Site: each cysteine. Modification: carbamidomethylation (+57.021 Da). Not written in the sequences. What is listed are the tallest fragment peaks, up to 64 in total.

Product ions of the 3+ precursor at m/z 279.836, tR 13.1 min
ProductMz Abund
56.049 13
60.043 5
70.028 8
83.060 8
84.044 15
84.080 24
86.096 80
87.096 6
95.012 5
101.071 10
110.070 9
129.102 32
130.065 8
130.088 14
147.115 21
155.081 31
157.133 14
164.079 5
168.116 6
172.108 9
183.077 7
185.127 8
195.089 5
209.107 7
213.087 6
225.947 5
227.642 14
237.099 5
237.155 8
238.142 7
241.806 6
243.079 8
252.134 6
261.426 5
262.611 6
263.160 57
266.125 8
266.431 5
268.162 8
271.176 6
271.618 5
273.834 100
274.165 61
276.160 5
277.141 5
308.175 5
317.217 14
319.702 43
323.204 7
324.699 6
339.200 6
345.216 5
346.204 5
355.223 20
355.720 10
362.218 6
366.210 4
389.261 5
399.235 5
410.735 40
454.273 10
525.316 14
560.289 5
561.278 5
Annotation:
y1 147.115
y3 317.217
y4 454.273
y4 2+ 227.642
y5 525.316
y5 2+ 263.160
y6 2+ 319.702
y7 2+ 355.223
b7 2+ 346.204
y1-H2O 129.102
y1-NH3 130.088
b2-NH3 183.077
b4-H2O 366.210
b6-H2O 560.289
b6-NH3 561.278
a1 101.071
a2 172.108
prec-H2O 3+ 273.834
prec-NH3 3+ 274.165
internal AL-CO 157.133
internal AL 185.127
internal HG 195.089
internal AHG 266.125
imm. Q-NH3 84.044
imm. K-NH3 84.080
imm. L/I 86.096
imm. H 110.070
Likeliest peptide: QALAHGLK
ID confidence: 99%
Elemental formula: C37H64N12O10
Share of listed intensity explained: 68%
Bond coverage: 6 of 7
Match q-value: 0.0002
Organism: Homo sapiens
Precursor neutral mass: 836.486 Da
Residues whose order the peaks leave open: G6-L7

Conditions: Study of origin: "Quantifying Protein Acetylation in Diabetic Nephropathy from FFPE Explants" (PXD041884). This sample is of Homo sapiens origin. The study tests whether lysine acetylation and protein abundance differ in formalin-fixed paraffin-embedded kidney explant tissue from patients with diabetic kidney disease (n=5) compared with non-diabetic donors (n=7). Total proteome and acetyl-lysine immunoprecipitated peptides were profiled. The deposited runs are group-pooled samples acquired in MS/MS mode to build the peptide identification library. enzyme=trypsin. Spectra from 6550 iFunnel Q-TOF LC/MS, fragmentation method CID.